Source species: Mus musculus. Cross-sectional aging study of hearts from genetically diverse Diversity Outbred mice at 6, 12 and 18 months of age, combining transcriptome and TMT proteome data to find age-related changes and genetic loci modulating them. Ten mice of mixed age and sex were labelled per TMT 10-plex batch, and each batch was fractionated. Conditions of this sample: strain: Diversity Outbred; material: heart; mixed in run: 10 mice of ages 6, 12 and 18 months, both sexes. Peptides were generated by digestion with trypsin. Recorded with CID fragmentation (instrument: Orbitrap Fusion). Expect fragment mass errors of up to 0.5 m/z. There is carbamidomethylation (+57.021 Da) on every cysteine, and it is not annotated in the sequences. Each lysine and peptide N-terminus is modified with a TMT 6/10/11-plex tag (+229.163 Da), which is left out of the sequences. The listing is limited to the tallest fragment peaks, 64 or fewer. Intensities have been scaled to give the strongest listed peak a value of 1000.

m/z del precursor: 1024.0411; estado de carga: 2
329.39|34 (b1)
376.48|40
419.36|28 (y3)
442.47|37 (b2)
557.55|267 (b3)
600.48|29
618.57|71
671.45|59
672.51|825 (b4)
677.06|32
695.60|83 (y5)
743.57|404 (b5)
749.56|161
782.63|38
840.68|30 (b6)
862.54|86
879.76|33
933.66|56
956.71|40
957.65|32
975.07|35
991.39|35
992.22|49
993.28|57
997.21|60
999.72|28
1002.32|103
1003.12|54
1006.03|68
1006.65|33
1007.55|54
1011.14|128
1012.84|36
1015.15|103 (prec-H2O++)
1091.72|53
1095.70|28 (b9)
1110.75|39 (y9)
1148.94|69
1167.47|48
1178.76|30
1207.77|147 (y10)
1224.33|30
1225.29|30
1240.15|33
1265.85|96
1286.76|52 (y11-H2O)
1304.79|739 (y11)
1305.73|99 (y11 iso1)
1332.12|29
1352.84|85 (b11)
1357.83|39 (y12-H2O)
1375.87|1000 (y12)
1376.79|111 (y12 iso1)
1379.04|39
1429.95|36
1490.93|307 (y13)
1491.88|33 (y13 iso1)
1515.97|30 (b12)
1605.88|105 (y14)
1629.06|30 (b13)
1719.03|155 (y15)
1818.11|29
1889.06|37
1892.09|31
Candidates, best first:
1. VLDDAPPGTQEYIMLR | high
PTMs: only the fixed ones | Chemical formula: C88[13C]4H148N21[15N]O28S | Monoisotopic mass: 2046.0659 Da | Error: +0.9 ppm | Intensity explained: 71% | Backbone bonds with an ion: 11 of 15